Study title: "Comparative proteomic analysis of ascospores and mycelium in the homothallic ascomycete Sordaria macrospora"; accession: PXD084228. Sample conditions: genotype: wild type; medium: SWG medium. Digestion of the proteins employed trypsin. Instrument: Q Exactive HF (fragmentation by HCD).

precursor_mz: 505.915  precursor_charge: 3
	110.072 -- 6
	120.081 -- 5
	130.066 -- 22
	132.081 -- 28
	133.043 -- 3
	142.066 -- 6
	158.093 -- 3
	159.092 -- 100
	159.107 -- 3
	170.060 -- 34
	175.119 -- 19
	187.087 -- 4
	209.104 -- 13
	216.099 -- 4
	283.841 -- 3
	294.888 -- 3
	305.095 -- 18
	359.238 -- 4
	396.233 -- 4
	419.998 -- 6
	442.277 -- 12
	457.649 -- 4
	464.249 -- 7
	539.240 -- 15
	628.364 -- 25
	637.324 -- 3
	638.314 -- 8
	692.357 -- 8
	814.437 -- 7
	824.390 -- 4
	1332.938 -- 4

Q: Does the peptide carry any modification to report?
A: Yes, the peptide bears carbamidomethylation on C5 and oxidation on M9.

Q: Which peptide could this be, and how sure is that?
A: HAIGC(cam)VWWM(ox)LAR
Estimated probability: 0.99

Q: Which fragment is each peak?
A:
* 175.119 = y1
* 359.238 = y3
* 692.357 = y5
* 209.104 = b2
* 539.240 = b5
* 638.314 = b6
* 824.390 = b7
* 158.093 = y1-NH3
* 442.277 = y4-CH4SO
* 814.437 = y6-CH4SO
* 110.072 = imm(H)
* 133.043 = imm(C(cam))
* 159.092 = imm(W)

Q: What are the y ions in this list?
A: y1, y3 and y5.

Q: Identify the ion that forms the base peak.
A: At m/z 159.092: imm(W), corresponding to the immonium ion of tryptophan.

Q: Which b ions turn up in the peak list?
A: b2, b5, b6 and b7.

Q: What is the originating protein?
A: Small ribosomal subunit protein uS2 (RPS0, A0A8S8ZKC6), residues 171 to 182.